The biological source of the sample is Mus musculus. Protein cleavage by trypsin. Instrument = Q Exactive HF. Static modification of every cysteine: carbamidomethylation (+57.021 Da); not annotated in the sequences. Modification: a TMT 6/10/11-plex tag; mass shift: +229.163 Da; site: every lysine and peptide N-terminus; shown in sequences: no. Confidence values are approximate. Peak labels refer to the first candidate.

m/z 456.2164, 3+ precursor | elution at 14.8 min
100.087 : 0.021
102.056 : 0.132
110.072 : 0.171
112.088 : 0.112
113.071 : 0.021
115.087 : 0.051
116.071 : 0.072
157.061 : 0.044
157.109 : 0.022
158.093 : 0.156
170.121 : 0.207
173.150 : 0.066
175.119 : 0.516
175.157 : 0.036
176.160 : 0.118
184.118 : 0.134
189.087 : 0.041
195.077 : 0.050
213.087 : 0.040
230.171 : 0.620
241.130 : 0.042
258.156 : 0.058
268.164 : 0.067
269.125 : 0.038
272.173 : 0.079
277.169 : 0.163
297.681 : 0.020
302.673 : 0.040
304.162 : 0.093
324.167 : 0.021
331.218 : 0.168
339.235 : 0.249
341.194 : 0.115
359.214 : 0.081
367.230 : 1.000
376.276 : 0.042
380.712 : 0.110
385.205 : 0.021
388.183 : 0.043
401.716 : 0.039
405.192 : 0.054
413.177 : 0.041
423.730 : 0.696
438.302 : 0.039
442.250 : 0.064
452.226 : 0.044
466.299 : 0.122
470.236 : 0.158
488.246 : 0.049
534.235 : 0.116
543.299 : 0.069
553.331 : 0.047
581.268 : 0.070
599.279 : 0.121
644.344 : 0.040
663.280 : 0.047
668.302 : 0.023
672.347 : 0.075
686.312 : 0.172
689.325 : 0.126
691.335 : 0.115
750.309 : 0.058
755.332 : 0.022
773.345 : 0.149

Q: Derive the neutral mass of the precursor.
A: 1365.627 Da. Working: subtract the proton mass 1.00728 from the m/z, then multiply by 3.

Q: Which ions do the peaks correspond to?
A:
102.056,E immonium
110.072,H immonium
112.088,R-NH3 immonium
157.109,y1-H2O
158.093,y1-NH3
175.119,y1
184.118,b1++
230.171,cleaved tag
258.156,y2-CH4SO
268.164,b3-H2O++
277.169,b3++
339.235,a1
367.230,b1
385.205,b5++
405.192,y3-CH4SO
438.302,a2
466.299,b2
534.235,y4-CH4SO
553.331,b3
663.280,y5-CH4SO
750.309,y6-CH4SO

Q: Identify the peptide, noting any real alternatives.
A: HVSSEEM(+15.99)M(+15.99)R
How sure: 0.99

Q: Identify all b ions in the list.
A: b1, b2, b3 and b5.